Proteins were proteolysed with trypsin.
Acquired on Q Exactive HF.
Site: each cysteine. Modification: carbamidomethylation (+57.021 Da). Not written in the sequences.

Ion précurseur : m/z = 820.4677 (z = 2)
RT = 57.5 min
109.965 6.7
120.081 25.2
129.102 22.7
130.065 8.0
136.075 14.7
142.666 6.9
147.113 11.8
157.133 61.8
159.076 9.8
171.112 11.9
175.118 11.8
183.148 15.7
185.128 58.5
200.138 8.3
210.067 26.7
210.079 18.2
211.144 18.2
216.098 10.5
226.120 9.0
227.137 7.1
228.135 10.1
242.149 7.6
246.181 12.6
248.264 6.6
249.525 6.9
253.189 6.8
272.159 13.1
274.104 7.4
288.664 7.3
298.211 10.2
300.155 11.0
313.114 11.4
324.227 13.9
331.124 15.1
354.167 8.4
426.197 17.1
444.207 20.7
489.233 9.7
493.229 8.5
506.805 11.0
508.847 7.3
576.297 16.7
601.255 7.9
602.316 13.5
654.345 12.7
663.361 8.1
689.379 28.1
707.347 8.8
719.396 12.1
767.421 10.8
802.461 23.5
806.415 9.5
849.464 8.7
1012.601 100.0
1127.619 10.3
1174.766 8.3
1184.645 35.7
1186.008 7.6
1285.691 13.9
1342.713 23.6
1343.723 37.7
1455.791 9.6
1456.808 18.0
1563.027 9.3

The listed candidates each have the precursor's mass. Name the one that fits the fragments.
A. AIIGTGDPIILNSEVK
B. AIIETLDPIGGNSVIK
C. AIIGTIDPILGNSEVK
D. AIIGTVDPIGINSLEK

Answer: A

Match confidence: secure
Marked peaks: 129.102 [y1-H2O]; 147.113 [y1]; 157.133 [a2]; 159.076 [internal-GT]; 171.112 [internal-IG]; 183.148 [internal-PI-CO]; 185.128 [b2]; 200.138 [internal-LN-CO]; 211.144 [internal-PI]; 216.098 [internal-GTG]; 228.135 [internal-LN]; 246.181 [y2]; 272.159 [internal-IGT]; 274.104 [internal-TGD]; 298.211 [b3]; 313.114 [internal-NSE-H2O]; 324.227 [internal-PII]; 331.124 [internal-NSE]; 444.207 [internal-LNSE]; 506.805 [y9++]; 576.297 [y5]; 689.379 [y6]; 719.396 [y14-H2O++]; 802.461 [y7]; 1012.601 [y9]; 1127.619 [y10]; 1184.645 [y11]; 1285.691 [y12]; 1342.713 [y13]; 1343.723 [y13 M+1]; 1455.791 [y14]